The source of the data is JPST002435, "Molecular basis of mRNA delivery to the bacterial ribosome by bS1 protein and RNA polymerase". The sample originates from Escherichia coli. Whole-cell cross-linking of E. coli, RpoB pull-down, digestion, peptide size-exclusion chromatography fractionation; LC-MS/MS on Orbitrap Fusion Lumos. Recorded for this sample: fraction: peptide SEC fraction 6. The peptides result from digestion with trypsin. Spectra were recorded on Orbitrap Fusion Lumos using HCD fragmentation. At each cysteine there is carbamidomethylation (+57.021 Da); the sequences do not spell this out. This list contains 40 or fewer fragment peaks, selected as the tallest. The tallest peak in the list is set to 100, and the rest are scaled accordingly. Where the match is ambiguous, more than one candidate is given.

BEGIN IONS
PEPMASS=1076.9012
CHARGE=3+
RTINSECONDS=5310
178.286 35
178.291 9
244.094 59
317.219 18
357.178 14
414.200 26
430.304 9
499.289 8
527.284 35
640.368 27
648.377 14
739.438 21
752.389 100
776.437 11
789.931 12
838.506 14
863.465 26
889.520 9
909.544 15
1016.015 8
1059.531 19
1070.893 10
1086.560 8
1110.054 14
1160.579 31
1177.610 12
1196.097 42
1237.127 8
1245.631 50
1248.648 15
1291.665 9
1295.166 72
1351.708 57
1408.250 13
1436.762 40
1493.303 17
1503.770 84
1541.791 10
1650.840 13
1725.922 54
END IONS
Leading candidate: DQIGLIVVATTSATHAFPSAACQIQSMLGIK
Assignment confidence: high, 99%
Molecular formula: C141H234N38O44S2; Precursor error: +4.2 ppm; Explained intensity: 94%; Bond coverage: 21 of 30; Protein: Beta-ketoacyl-[acyl-carrier-protein] synthase III (fabH, P0A6R2); Location: 71-101
Peak identities: 244.09 b2, 317.22 y3, 357.18 b3, 414.20 b4, 430.30 y4, 499.29 a5, 527.28 b5, 640.37 b6, 648.38 y6, 739.44 b7, 752.39 y14^2+, 776.44 y7, 789.93 b16^2+, 838.51 b8, 863.47 b17^2+, 889.52 y8, 909.54 b9, 1016.02 y19^2+, 1059.53 y20^2+, 1070.89 precursor-18^3+, 1110.05 y21^2+, 1160.58 y22^2+, 1177.61 y10, 1196.10 y23^2+, 1237.13 y24-17^2+, 1245.63 y24^2+, 1248.65 y11, 1295.17 y25^2+, 1351.71 y26^2+, 1408.25 y27^2+, 1436.76 y28^2+, 1493.30 y29^2+, 1503.77 y14, 1541.79 b30^2+, 1650.84 y15, 1725.92 b17